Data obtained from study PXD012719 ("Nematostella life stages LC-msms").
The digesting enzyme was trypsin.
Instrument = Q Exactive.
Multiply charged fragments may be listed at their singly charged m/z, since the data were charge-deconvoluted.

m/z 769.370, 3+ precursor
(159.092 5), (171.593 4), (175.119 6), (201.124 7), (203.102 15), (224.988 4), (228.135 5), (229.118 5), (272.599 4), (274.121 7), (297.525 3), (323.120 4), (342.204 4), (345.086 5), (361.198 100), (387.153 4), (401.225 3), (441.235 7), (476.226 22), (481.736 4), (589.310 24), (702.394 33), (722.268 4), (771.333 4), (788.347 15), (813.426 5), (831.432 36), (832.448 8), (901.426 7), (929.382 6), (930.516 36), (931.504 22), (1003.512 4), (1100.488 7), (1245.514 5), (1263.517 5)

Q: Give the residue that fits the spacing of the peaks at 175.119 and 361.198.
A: The observed gap, 186.079, agrees with the residue mass of tryptophan (W), 186.079.

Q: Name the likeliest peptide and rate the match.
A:
1. SGGTEEQVLC(cam)DSIVELIDWR - very high, 99%

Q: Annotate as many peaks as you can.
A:
| m/z | ion |
|---|---|
| 159.092 | imm(W) |
| 175.119 | y1 |
| 201.124 | SI internal |
| 228.135 | QV internal |
| 229.118 | VE internal |
| 274.121 | LC(cam) internal |
| 342.204 | IVE internal |
| 361.198 | y2 |
| 387.153 | EEQ internal |
| 476.226 | y3 |
| 589.310 | y4 |
| 702.394 | y5 |
| 788.347 | b8 |
| 813.426 | y6-H2O |
| 831.432 | y6 |
| 901.426 | b9 |
| 1245.514 | b12-H2O |
| 1263.517 | b12 |

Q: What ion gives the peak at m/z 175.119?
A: Ion y1 is the peak at m/z 175.119: the last residue (R), charge 1+.

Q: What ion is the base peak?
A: At m/z 361.198: y2, corresponding to the last 2 residues (WR), charge 1+.

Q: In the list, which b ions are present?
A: b8, b9 and b12.